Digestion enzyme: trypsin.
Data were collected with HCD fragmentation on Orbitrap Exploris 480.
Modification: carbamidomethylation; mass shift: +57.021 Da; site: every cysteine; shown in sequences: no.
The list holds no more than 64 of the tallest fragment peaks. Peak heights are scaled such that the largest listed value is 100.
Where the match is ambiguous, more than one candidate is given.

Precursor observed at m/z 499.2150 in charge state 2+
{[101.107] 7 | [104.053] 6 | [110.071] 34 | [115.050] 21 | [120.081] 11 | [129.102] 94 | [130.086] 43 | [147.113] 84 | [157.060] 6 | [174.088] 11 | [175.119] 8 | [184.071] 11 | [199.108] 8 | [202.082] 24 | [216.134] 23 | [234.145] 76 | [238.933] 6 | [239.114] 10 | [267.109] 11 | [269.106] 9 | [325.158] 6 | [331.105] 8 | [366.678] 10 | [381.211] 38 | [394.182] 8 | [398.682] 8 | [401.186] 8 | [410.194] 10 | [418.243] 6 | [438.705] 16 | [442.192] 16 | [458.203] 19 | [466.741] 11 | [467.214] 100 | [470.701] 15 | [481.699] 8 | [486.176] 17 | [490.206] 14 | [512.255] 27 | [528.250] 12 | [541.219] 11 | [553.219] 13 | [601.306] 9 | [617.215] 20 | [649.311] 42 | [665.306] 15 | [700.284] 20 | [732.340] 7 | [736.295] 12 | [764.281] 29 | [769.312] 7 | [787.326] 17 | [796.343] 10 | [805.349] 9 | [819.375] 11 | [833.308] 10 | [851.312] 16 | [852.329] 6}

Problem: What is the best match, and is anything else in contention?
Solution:
  GGSM(ox)HMFSK, near certain

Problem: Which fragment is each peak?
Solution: 101.107 = immonium K, 104.053 = immonium M, 110.071 = immonium H, 115.050 = b2, 120.081 = immonium F, 129.102 = y1-H2O, 130.086 = y1-NH3, 147.113 = y1, 174.088 = a3, 184.071 = b3-H2O, 202.082 = b3, 216.134 = y2-H2O, 234.145 = y2, 269.106 = int(HM), 325.158 = y5^2+, 331.105 = b4-H2O, 366.678 = y6-CH4SO^2+, 381.211 = y3, 398.682 = y6^2+, 410.194 = y7-CH4SO^2+, 438.705 = y8-CH4SO^2+, 442.192 = y7^2+, 467.214 = prec-CH4SO^2+, 470.701 = y8^2+, 486.176 = b5, 490.206 = prec-H2O^2+, 512.255 = y4, 553.219 = b6-CH4SO, 617.215 = b6, 649.311 = y5, 700.284 = b7-CH4SO, 764.281 = b7, 796.343 = y6, 819.375 = y7-CH4SO, 833.308 = b8-H2O, 851.312 = b8

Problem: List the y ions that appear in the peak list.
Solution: y1, y2, y3, y4, y5, y6, y7 and y8.

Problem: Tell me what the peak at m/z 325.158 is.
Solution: m/z 325.158 is y5^2+: the last 5 residues (HMFSK), charge 2+.